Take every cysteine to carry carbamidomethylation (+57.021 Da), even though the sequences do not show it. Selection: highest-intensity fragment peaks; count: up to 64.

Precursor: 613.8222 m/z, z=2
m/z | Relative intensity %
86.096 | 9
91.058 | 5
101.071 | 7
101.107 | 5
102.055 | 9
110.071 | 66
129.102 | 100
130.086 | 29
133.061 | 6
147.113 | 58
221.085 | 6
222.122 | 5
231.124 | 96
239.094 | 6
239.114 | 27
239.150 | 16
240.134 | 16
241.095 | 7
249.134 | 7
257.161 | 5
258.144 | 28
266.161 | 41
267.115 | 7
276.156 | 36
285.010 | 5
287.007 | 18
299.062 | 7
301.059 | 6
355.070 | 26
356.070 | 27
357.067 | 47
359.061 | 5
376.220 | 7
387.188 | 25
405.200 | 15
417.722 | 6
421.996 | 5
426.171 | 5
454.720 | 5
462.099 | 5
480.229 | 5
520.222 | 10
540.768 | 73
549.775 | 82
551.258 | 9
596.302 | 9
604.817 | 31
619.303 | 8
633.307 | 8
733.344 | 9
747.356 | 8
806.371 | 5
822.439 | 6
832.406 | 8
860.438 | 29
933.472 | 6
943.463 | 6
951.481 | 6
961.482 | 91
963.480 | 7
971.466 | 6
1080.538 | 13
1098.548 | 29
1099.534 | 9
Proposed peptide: KHTLNLDEEK
Reliability: confident
Other possibilities: none
PTMs: none
Chemical formula: C52H87N15O19
Monoisotopic mass: 1225.6303 Da
Bonds covered: 9 of 9
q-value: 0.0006
Peaks accounted for: 129.102: y1-H2O; 961.482: y8; 549.775: y9++; 540.768: b9++; 110.071: imm(H); 147.113: y1; 266.161: b2; 276.156: y2; 604.817: p-H2O++; 1098.548: y9; 860.438: y7; 130.086: y1-NH3; 258.144: y2-H2O; 239.114: HT internal; 387.188: y3-H2O; 405.200: y3; 1080.538: b9; 520.222: y4; 86.096: imm(L/I); 102.055: imm(E); 747.356: y6; 633.307: y5; 249.134: b2-NH3; 951.481: b8; 933.472: b8-H2O; 943.463: y8-H2O; 822.439: b7; 101.107: a1

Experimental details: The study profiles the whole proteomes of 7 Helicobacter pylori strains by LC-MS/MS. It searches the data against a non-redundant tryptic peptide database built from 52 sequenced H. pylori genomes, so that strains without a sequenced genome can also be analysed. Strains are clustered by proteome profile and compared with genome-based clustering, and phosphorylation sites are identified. Sample conditions: organism: Helicobacter pylori. The peptides result from digestion with trypsin.